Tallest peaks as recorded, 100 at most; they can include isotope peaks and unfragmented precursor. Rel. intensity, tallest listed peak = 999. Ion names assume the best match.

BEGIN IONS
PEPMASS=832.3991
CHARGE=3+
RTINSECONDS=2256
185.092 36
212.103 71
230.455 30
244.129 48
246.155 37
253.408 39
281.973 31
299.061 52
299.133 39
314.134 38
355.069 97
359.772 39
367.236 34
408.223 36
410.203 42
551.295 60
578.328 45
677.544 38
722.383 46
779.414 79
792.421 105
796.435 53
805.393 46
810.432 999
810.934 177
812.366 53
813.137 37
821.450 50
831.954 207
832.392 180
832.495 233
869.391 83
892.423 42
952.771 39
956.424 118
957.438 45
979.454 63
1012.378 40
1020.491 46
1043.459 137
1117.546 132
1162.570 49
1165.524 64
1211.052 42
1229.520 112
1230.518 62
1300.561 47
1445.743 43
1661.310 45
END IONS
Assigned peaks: 244.129 is b3, 246.155 is y2, 299.133 is internal-SPN, 367.236 is internal-PVAV, 408.223 is internal-PNPV, 551.295 is y5, 578.328 is internal-PNPVAV, 722.383 is b8, 805.393 is y8-64, 812.366 is y7, 821.450 is b9, 869.391 is y8, 892.423 is y9-64, 956.424 is y9, 979.454 is y10-64, 1043.459 is y10, 1165.524 is y12-64, 1229.520 is y12, 1230.518 is y12 iso1, 1300.561 is y13
Proposed sequence: GVSPNPVAVATTTAGESSGNM(+15.99)SFAAR
Est. probability: 90%
Mods: oxidation on M21; Molecular formula: C103H167N31O39S; Calculated monoisotopic mass: 2494.1758 Da; Mass error: -0.1 ppm; Share of listed intensity explained: 29%; Bonds covered: 11 of 25; Protein's organism: Chaetomium thermophilum; Precursor neutral mass: 2494.175 Da

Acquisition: Sample species: Thermochaetoides thermophila. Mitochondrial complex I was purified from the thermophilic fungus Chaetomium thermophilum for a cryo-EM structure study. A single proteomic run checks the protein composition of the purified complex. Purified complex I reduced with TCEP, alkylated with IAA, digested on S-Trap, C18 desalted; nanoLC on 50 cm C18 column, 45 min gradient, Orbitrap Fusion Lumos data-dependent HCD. Conditions of this sample: material: purified mitochondrial complex I. The protease used was trypsin. How were the spectra acquired? On Orbitrap Fusion Lumos, using HCD.